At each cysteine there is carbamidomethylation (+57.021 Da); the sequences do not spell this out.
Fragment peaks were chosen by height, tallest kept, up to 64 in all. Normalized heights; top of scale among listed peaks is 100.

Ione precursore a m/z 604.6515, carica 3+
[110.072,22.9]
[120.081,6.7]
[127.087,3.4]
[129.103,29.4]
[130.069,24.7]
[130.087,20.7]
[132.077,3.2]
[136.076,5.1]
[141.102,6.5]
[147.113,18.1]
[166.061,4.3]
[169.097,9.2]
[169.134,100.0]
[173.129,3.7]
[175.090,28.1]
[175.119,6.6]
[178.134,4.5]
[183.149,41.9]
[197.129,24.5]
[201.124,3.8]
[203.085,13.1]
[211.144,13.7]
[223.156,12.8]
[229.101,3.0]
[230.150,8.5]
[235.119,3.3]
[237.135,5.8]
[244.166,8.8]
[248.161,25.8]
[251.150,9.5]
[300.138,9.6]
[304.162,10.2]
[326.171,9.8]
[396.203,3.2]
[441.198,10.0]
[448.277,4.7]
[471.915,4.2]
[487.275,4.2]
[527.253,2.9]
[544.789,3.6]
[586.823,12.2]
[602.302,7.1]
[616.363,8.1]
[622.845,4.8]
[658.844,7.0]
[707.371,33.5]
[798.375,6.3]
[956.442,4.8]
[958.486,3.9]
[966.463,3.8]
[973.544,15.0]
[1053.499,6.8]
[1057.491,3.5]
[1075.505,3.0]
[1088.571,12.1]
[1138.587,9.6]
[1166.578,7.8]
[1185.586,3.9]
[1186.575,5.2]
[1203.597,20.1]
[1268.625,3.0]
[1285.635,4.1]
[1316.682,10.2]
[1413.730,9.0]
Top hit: MAPVPLDDSNRPASLTK, probability 0.99
Mass error: +4.4 ppm | Intensity explained: 43% | Cleavages seen: 11 of 16 | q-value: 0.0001 | From protein: Bcl-2-associated transcription factor 1 (Bclaf1, Q8K019) | Location: 549-565
Peak identities: 707.37 y13 2+; 129.10 y1-H2O; 175.09 a2; 248.16 y2; 130.09 y1-NH3; 1203.60 y11; 147.11 y1; 973.54 y9; 203.09 b2; 1088.57 y10; 1316.68 y12; 441.20 internal-PLDD; 326.17 internal-PLD; 300.14 b3; 1413.73 y13; 230.15 y2-H2O; 616.36 y6; 602.30 y11 2+; 658.84 y12 2+; 1186.58 y11-NH3; 448.28 y4; 487.28 y9 2+; 1185.59 y11-H2O; 544.79 y10 2+

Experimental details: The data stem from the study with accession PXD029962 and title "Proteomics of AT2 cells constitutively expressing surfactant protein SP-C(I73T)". The sample was sourced from Mus musculus. Experimental condition: strain: C57BL/6J; material: isolated lung alveolar type 2 cells; genotype: Sftpc I73T knock-in (I73T/CreERT). The proteins had been digested by trypsin. Instrument = Q Exactive HF; fragmentation = HCD.